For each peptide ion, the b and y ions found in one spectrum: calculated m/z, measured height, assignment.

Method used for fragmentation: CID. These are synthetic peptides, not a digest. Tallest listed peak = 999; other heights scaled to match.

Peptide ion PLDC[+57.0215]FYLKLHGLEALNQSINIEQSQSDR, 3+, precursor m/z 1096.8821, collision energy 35
326.171,"60" b3
377.178,"30" y3
425.188,"20" y7++
481.731,"10" y8++
486.202,"40" b4
505.237,"70" y4
575.802,"20" b9++
592.269,"240" y5
633.270,"50" b5
644.331,"70" b10++
672.842,"30" b11++
702.839,"120" y12++
720.327,"310" y6
729.384,"100" b12++
759.861,"10" y13++
793.905,"230" b13++
796.333,"120" b6
829.424,"340" b14++
849.370,"859" y7
851.921,"90" y15++
885.966,"629" b15++
909.417,"120" b7
916.443,"30" y16++
942.987,"460" b16++
962.454,"380" y8
972.985,"30" y17++
1001.495,"100" y18++
1007.017,"769" b17++
1037.512,"100" b8
1050.533,"529" b18++
1070.025,"260" y19++
1076.497,"999" y9
1107.075,"90" b19++
1126.567,"110" y20++
1150.597,"120" b9
1164.096,"320" b20++
1189.581,"330" y10
1190.614,"420" y21++
1220.638,"739" b21++
1247.156,"60" y22++
1276.613,"739" y11
1285.160,"340" b22++
1287.655,"230" b10
1328.688,"180" y23++
1344.677,"30" b11
1349.189,"380" b23++
1392.705,"110" b24++
1402.222,"60" y24++
1404.671,"230" y12
1456.734,"90" b25++
1457.761,"240" b12
1482.238,"200" y25++
1500.250,"100" b26++
1518.714,"370" y13
1539.751,"110" y26++
1557.764,"230" b27++
1586.804,"100" b13
1596.293,"30" y27++
1631.798,"80" y14
1657.841,"40" b14
1702.835,"100" y15
1770.925,"60" b15
1831.878,"40" y16
1884.968,"20" b16

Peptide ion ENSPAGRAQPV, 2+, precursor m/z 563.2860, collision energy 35
215.139,"989" y2
244.093,"30" b2
331.125,"40" b3
343.198,"40" y3
349.701,"10" y7++
392.191,"40" b8++
398.227,"40" y8++
414.235,"20" y4
441.743,"80" y9++
456.220,"50" b9++
498.765,"40" y10++
499.215,"20" b5
504.746,"90" b10++
556.236,"60" b6
570.336,"10" y5
627.357,"70" y6
712.337,"30" b7
783.374,"50" b8
795.447,"180" y8
882.479,"40" y9
911.433,"999" b9

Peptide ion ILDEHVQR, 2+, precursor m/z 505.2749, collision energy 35
175.119,"60" y1
227.175,"160" b2
270.156,"70" y4++
303.178,"220" y2
334.677,"80" y5++
342.202,"130" b3
392.191,"729" y6++
402.246,"230" y3
418.219,"20" b7++
448.733,"699" y7++
471.245,"60" b4
539.305,"290" y4
608.304,"120" b5
668.347,"300" y5
707.372,"140" b6
783.374,"999" y6
835.431,"90" b7
896.458,"70" y7

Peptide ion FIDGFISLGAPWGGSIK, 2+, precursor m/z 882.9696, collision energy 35
376.187,"20" b3
404.250,"10" y4
433.208,"50" b4
461.272,"60" y5
536.793,"10" y11++
580.277,"190" b5
647.351,"40" y6
666.869,"30" y13++
693.361,"210" b6
695.380,"20" y14++
744.404,"979" y7
752.893,"50" y15++
780.393,"170" b7
815.441,"440" y8
872.462,"999" y9
893.477,"60" b8
950.498,"120" b9
985.547,"300" y10
1021.535,"310" b10
1072.579,"849" y11
1185.663,"390" y12
1304.667,"30" b12
1332.731,"30" y13
1361.689,"10" b13
1389.753,"40" y14
1418.710,"10" b14
1504.779,"50" y15
1505.742,"60" b15
1618.826,"30" b16

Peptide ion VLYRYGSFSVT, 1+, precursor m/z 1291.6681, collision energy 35
532.324,"180" b4
597.288,"20" y6
695.388,"40" b5
752.409,"90" b6
760.351,"40" y7
839.441,"90" b7
916.452,"110" y8
986.509,"100" b8
1073.542,"410" b9
1079.516,"160" y9
1172.610,"999" b10
1192.600,"40" y10

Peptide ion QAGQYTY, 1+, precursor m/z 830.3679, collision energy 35
257.124,"40" b3
283.129,"30" y2
385.183,"160" b4
446.192,"110" y3
548.246,"619" b5
574.251,"50" y4
631.272,"999" y5
649.294,"799" b6
702.309,"340" y6

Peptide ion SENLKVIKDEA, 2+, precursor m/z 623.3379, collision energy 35
217.082,"376" b2
331.125,"389" b3
334.124,"13" y3
392.732,"26" b7++
401.737,"26" y7++
444.209,"597" b4
456.779,"13" b8++
458.279,"208" y8++
462.219,"78" y4
514.293,"130" b9++
515.301,"999" y9++
572.304,"143" b5
575.304,"688" y5
578.814,"39" b10++
579.822,"78" y10++
671.372,"986" b6
674.372,"726" y6
784.456,"285" b7
802.467,"714" y7
915.551,"298" y8
1027.578,"39" b9
1029.594,"169" y9

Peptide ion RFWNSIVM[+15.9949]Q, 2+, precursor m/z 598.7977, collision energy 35
294.112,"739" y2
304.177,"30" b2
393.180,"549" y3
452.245,"50" b7++
490.256,"90" b3
506.264,"90" y4
525.763,"310" b8++
604.299,"40" b4
691.331,"90" b5
707.339,"60" y6
804.415,"649" b6
893.419,"20" y7
903.484,"999" b7
1050.519,"430" b8

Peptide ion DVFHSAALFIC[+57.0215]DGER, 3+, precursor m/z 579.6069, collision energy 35
304.162,"30" y2
318.624,"130" y5++
361.183,"100" y3
362.171,"10" b3
375.166,"330" y6++
421.214,"180" b8++
448.700,"440" y7++
476.210,"210" y4
494.748,"709" b9++
499.230,"20" b4
505.242,"70" y8++
540.761,"30" y9++
551.290,"949" b10++
619.795,"20" y11++
631.305,"130" b11++
636.241,"999" y5
657.299,"10" b6
688.819,"60" b12++
717.330,"50" b13++
728.336,"110" b7
749.325,"460" y6
761.859,"30" y13++
781.851,"60" b14++
811.393,"20" y14++
841.420,"370" b8
896.393,"140" y7
988.489,"420" b9
1101.573,"70" b10

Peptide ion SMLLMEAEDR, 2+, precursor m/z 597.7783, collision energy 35
175.119,"30" y1
219.080,"190" b2
290.146,"90" y2
310.138,"20" y5++
332.164,"380" b3
375.658,"50" y6++
419.188,"250" y3
432.200,"60" y7++
445.248,"360" b4
488.742,"430" y8++
490.226,"460" y4
554.262,"190" y9++
576.288,"659" b5
619.268,"490" y5
705.331,"190" b6
750.309,"999" y6
776.368,"150" b7
863.393,"500" y7
905.411,"100" b8
976.477,"380" y8
1020.438,"30" b9

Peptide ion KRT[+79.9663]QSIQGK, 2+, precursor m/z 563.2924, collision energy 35
204.134,"90" y2
285.203,"140" b2
297.642,"40" b4++
332.193,"180" y3
341.158,"30" b5++
397.700,"40" b6++
421.194,"10" y7++
445.277,"70" y4
461.729,"150" b7++
466.217,"210" b3
490.240,"190" b8++
499.245,"999" y8++
532.309,"330" y5
594.276,"310" b4
660.367,"100" y6
681.308,"80" b5
794.392,"190" b6
841.382,"90" y7
922.451,"220" b7
979.472,"200" b8
997.483,"90" y8

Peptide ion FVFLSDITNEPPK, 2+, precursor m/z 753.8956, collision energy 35
244.166,"50" y2
247.144,"120" b2
341.218,"749" y3
394.213,"250" b3
470.261,"100" y4
500.751,"20" y9++
507.297,"190" b4
584.304,"190" y5
594.329,"150" b5
630.827,"729" y11++
680.361,"20" y12++
685.352,"380" y6
709.356,"130" b6
798.436,"140" y7
822.440,"210" b7
913.463,"400" y8
923.487,"120" b8
1000.495,"959" y9
1037.530,"70" b9
1113.579,"290" y10
1166.573,"999" b10
1260.647,"420" y11
1263.626,"30" b11
1360.678,"10" b12

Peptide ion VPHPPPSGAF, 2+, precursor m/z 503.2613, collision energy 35
166.086,"589" y1
197.128,"20" b2
237.123,"100" y2
294.145,"100" y3
313.176,"10" b6++
334.187,"250" b3
356.692,"120" b7++
381.177,"30" y4
385.203,"50" b8++
405.201,"20" y8++
420.722,"589" b9++
431.240,"50" b4
453.727,"290" y9++
478.230,"80" y5
528.293,"30" b5
575.282,"60" y6
625.346,"40" b6
672.335,"390" y7
712.378,"200" b7
769.399,"190" b8
809.394,"20" y8
840.436,"999" b9
906.447,"20" y9